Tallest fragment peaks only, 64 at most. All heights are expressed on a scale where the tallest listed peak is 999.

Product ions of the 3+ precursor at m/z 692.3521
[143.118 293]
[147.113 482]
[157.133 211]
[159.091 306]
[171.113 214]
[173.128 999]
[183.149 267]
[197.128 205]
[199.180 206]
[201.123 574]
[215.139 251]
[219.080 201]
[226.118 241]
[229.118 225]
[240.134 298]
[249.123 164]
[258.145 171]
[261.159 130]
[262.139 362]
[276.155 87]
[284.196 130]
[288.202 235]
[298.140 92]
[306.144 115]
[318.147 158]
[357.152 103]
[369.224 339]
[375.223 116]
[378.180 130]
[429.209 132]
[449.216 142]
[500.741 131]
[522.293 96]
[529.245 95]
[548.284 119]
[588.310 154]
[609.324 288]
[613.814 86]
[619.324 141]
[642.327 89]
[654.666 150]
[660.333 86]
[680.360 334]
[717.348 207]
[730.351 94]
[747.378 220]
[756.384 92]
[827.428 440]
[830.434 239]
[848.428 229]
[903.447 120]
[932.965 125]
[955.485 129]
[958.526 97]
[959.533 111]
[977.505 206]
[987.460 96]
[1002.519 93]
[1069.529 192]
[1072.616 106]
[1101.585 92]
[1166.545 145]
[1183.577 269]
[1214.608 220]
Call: IPC[+57.0215]SALLKDDITQAVAC[+57.0215]AK with an M+1 precursor 55%; alternatively another sequence or form 45%
Ion assignments:
* 147.11 = y1
* 183.15 = a2
* 201.12 = y2-NH3
* 378.18 = y3
* 449.22 = y4
* 529.25 = b5
* 548.28 = y5
* 619.32 = y6
* 642.33 = b6
* 660.33 = y12 2+
* 730.35 = y7-NH3
* 747.38 = y7
* 848.43 = y8
* 955.49 = b18-H2O 2+

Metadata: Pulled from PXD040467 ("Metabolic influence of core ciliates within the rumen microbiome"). Species sampled: Bos taurus. Sample conditions: material: rumen fluid; extract: SDS lysate, in-gel tryptic digest. Digestion enzyme: trypsin. Data acquired on Q Exactive HF.